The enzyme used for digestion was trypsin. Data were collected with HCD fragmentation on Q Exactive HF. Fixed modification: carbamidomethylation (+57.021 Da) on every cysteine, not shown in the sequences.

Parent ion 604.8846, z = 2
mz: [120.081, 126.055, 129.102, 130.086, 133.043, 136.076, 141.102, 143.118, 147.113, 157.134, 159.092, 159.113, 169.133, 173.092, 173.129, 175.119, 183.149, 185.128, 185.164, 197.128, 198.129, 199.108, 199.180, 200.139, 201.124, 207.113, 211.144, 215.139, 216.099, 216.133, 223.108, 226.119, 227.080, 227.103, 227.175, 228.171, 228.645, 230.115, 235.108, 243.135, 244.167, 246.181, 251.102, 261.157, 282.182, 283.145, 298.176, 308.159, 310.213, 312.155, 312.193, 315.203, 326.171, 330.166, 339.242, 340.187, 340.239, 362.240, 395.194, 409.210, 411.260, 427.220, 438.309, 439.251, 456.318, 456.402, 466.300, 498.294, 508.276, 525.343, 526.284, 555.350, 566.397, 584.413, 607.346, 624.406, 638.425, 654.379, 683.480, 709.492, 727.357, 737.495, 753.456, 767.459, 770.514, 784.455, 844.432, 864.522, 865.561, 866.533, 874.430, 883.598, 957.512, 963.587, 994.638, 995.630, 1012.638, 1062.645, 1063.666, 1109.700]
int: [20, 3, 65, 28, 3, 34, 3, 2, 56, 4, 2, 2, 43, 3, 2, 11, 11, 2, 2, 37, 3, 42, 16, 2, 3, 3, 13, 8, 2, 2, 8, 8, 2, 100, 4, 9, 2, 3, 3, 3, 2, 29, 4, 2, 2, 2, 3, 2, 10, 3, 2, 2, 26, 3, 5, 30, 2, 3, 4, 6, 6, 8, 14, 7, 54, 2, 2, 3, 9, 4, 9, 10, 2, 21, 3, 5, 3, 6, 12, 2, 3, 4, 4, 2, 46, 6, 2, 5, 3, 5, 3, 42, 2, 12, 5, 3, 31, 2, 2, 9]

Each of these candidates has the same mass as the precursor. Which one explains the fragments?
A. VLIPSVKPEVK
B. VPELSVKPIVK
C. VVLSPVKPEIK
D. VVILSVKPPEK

B, VPELSVKPIVK. For the b and y ions, the match counts are 7 for A, 16 for B, 5 for C and 5 for D.

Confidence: confident
Labelled peaks:
129.10 y1-H2O
130.09 y1-NH3
147.11 y1
169.13 a2
173.13 int LS-CO
183.15 int PI-CO
197.13 b2
199.11 int PE-CO
201.12 int LS
211.14 int PI
215.14 int EL-CO
227.10 int PE
228.17 y2-H2O
243.14 int EL
246.18 y2
298.18 a3
308.16 b3-H2O
310.21 int PIV
312.16 int ELS-H2O
315.20 int SVK
326.17 b3
330.17 int ELS
340.19 int PEL
411.26 a4
427.22 int PELS
438.31 y4-H2O
439.25 b4
456.32 y4
498.29 a5
508.28 b5-H2O
526.28 b5
555.35 y10 2+
584.41 y5
607.35 b6-H2O
654.38 int PELSVK
683.48 y6
753.46 b7
770.51 y7
883.60 y8
963.59 b9
994.64 y9-H2O
1012.64 y9
1109.70 y10